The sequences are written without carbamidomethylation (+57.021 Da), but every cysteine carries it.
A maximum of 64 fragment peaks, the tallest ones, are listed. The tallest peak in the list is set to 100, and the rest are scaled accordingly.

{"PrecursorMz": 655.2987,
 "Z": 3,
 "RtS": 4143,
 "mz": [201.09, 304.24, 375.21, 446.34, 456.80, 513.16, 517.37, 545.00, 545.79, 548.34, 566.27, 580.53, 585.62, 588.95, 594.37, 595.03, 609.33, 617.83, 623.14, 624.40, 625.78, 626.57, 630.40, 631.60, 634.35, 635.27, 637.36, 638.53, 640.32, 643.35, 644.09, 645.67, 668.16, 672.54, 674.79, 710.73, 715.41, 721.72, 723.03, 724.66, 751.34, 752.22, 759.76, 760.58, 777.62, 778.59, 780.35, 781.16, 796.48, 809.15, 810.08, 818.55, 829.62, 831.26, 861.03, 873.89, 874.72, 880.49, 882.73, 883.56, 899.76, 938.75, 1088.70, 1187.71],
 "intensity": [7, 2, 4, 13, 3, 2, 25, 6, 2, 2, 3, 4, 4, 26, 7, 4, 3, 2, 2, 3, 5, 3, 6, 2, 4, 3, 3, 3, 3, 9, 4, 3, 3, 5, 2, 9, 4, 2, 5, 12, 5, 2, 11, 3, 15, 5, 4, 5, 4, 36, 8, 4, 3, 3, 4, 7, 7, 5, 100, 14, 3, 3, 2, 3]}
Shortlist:
1. AEFGDTDVCAVFLAAAER plus a sodium ion in place of a proton (+21.982 Da), site not determined, probability 90%
Neutral mass: 1962.874 Da
Fragment matches: 304.24 = y2, 375.21 = y3, 446.34 = y4, 517.37 = y5, 630.40 = y6, 777.62 = y7, 672.54 = y12 2+, 723.03 = y13 2+, 809.15 = y15 2+, 882.73 = y16 2+, 201.09 = b2, 724.66 = b13 2+, 759.76 = b14 2+, 778.59 = y7 isotope

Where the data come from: Source organism: Trypanosoma brucei brucei TREU927. Sample details: strain: TREU927; material: affinity-purified mitoribosomal small subunit assembly intermediate. The enzyme used for digestion was trypsin. Acquisition instrument: LTQ Orbitrap Elite. Fragment masses are of low resolution, good to about 0.5 m/z.